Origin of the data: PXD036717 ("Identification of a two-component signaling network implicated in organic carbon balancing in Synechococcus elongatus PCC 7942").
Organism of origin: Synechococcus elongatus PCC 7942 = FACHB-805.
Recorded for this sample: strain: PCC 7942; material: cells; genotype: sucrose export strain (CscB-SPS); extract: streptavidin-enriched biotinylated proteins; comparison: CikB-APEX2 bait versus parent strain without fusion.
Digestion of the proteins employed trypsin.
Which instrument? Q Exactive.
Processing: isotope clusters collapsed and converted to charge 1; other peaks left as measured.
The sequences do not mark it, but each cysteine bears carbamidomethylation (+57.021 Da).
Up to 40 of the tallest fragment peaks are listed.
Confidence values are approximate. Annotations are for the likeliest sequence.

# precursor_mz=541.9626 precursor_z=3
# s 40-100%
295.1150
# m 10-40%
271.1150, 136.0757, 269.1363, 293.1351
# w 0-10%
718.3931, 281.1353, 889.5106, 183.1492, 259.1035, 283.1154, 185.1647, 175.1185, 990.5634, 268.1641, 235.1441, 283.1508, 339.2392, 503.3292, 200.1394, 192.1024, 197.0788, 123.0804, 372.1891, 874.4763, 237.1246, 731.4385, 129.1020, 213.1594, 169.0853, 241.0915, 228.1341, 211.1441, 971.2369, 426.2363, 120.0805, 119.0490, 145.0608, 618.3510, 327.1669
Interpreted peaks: [(175.1185, "y1"), (503.3292, "y4"), (618.3510, "y5"), (731.4385, "y6"), (889.5106, "y8"), (990.5634, "y9"), (145.0608, "b2"), (259.1035, "b3"), (372.1891, "b4"), (200.1394, "y3-NH3²⁺"), (241.0915, "b3-H2O"), (136.0757, "imm. Y")]
Rank 1: GSNLVYTGTLDSLKR
Estimated confidence: very high
Modified residues: none
Formula: C70H118N20O24
Bonds covered: 9 of 14
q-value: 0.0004
Precursor neutral mass: 1622.866 Da